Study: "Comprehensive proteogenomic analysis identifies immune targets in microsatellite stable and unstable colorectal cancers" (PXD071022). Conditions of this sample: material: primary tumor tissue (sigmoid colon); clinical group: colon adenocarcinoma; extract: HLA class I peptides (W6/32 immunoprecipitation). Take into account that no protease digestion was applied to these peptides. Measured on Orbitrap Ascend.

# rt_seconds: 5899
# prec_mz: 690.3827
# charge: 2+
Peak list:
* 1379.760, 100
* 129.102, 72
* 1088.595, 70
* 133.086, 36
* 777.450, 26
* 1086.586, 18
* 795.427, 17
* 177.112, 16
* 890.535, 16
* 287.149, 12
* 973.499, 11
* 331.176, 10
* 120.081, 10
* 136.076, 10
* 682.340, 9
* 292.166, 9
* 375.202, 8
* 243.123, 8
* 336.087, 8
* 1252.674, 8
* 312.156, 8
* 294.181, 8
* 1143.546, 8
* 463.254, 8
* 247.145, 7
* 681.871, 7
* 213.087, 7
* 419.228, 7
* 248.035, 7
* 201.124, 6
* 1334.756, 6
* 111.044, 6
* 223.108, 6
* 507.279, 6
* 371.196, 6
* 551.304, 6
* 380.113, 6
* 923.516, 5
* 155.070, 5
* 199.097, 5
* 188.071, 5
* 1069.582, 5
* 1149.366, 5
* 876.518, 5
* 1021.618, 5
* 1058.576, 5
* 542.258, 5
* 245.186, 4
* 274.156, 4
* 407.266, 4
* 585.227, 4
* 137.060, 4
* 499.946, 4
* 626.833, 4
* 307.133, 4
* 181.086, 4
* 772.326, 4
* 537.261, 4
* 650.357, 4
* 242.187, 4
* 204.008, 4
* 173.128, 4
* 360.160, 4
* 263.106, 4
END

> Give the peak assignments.
120.081 is imm F; 136.076 is imm Y; 274.156 is b2-H2O; 292.166 is b2; 294.181 is y2; 312.156 is int PDV; 371.196 is int IQE; 407.266 is y3; 681.871 is precursor-NH3++; 682.340 is int PDVIQE; 777.450 is y6; 876.518 is y7; 973.499 is b8; 1086.586 is b9; 1088.595 is y9; 1379.760 is precursor

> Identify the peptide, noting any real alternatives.
* KYPDVIQELKF (confidence 0.99)